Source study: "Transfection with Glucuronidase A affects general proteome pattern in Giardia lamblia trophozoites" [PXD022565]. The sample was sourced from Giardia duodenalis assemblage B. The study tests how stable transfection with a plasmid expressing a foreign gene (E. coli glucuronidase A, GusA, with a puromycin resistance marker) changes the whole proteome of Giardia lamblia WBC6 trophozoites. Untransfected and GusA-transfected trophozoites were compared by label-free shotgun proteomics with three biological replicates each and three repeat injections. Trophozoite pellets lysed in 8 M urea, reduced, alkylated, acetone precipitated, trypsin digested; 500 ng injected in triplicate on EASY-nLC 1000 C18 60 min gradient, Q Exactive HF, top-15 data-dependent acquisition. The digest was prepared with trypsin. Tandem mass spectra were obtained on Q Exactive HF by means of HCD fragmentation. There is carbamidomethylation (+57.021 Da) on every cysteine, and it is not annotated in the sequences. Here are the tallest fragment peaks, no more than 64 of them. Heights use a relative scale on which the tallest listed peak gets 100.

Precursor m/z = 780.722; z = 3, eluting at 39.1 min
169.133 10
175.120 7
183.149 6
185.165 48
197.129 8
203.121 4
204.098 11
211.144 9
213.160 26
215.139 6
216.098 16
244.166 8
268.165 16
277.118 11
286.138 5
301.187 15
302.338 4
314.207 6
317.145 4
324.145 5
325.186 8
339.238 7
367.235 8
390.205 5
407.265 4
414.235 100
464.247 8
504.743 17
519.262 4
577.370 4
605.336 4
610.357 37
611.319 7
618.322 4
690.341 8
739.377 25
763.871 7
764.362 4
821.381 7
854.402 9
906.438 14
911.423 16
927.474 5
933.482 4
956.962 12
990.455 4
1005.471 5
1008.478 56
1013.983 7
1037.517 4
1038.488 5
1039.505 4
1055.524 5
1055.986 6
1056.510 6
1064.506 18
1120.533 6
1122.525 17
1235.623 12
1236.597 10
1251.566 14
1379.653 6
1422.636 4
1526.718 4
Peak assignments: 185.165 = a2, 197.129 = internal LT-18, 213.160 = b2, 215.139 = internal LT, 216.098 = internal TN, 244.166 = y2, 286.138 = internal GLD, 301.187 = y3, 314.207 = b3, 317.145 = internal TNT, 464.247 = y4, 504.743 = y10^2, 611.319 = y5, 690.341 = y13^2, 739.377 = y7, 763.871 = y14^2, 821.381 = y15^2, 854.402 = y8, 906.438 = y17^2, 911.423 = y9, 956.962 = y18^2, 990.455 = y10-18, 1005.471 = y19-17^2, 1008.478 = y10, 1013.983 = y19^2, 1055.986 = y20-17^2, 1064.506 = y20^2, 1122.525 = y11, 1251.566 = y12, 1379.653 = y13, 1526.718 = y14
Candidate: VLTNTGLDFKENPGDGAFYGPK
Match confidence: 99%
Lower-ranked matches: n/a
Modified residues: none; Chemical formula: C106H158N26O34; Theoretical neutral mass: 2339.1434 Da; Matched intensity: 55%; Bond coverage: 17 of 21; Species: Giardia duodenalis